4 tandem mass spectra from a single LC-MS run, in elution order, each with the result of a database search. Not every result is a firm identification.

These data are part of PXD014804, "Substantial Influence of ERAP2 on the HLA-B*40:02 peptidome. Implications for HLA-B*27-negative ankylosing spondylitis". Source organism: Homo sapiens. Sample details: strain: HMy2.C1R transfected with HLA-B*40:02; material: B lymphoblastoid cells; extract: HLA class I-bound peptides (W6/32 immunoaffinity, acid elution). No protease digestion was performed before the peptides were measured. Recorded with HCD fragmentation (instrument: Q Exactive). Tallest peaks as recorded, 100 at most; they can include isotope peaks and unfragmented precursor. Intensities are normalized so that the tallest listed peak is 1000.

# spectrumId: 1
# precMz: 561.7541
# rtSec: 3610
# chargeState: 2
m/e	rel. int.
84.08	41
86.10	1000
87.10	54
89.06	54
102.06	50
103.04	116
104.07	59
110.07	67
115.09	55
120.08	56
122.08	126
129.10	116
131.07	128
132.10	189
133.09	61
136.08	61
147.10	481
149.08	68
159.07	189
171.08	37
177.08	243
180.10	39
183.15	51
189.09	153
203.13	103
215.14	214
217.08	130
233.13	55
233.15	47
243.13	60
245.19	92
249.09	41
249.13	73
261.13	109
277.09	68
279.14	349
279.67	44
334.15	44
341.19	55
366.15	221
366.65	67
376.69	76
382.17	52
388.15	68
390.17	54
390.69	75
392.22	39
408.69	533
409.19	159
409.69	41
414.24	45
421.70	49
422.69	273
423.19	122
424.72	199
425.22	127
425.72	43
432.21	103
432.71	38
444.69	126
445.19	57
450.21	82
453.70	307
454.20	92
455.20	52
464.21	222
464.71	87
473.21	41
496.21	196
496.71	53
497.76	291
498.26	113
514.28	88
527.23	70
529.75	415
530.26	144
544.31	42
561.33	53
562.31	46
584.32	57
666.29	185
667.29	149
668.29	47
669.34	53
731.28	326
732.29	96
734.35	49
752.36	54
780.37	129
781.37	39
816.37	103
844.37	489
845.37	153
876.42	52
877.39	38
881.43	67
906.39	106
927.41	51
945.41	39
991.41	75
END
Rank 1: no confident match
Neutral mass: 1121.494 Da

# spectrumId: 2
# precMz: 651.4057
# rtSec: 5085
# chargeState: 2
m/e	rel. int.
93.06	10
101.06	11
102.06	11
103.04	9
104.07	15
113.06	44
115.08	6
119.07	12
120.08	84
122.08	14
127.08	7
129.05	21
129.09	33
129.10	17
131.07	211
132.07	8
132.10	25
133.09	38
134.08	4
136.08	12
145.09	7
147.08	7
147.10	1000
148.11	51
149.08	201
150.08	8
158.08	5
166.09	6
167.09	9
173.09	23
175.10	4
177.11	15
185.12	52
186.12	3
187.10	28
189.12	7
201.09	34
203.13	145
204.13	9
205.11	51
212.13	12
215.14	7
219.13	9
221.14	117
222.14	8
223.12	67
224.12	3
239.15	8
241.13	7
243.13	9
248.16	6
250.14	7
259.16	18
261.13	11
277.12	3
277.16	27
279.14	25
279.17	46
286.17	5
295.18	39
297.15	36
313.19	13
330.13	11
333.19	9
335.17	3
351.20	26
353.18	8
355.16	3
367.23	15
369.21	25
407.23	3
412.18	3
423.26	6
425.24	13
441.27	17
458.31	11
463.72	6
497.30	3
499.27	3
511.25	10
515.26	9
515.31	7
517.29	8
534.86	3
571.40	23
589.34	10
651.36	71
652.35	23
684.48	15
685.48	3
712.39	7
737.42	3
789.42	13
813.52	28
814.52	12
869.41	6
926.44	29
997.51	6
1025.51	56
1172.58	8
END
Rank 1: no peptide assigned
Neutral mass: 1300.797 Da

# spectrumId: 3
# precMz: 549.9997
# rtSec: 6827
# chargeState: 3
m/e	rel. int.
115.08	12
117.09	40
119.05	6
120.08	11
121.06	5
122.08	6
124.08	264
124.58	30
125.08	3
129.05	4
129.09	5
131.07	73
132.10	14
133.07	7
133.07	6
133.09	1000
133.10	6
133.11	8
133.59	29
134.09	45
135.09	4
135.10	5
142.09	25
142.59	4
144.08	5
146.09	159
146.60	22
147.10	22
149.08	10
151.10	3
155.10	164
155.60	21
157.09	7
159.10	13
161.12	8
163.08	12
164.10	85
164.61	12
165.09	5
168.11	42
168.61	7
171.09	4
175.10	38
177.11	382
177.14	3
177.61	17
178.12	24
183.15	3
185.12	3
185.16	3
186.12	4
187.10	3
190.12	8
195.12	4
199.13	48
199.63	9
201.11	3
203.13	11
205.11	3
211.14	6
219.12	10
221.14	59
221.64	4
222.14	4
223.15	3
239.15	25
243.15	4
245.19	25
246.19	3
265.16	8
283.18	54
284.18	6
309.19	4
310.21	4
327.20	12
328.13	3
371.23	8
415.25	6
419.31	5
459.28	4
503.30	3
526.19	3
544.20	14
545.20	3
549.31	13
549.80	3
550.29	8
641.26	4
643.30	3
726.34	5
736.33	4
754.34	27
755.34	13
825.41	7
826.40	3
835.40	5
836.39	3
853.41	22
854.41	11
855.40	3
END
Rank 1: no reliable match
Neutral mass: 1646.977 Da

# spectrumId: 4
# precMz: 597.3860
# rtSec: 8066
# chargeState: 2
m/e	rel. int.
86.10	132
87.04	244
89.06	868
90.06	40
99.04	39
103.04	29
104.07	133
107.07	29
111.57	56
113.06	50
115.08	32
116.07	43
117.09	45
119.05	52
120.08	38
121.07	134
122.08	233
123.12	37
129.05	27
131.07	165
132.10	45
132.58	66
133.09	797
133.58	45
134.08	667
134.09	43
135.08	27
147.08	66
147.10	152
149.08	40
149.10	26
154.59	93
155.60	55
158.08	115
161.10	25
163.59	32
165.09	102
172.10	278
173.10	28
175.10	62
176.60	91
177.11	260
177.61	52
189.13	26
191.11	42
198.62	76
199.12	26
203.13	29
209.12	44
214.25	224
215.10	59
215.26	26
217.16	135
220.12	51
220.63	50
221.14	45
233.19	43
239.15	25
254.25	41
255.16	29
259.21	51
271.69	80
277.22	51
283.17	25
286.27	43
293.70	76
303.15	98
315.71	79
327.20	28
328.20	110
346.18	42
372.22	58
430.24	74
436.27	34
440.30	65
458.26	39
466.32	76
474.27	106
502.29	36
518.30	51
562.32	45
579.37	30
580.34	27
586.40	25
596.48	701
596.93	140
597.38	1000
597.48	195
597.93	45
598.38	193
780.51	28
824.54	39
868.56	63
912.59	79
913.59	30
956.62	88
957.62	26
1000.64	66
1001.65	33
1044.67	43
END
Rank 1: no reliable match
Neutral mass: 1192.757 Da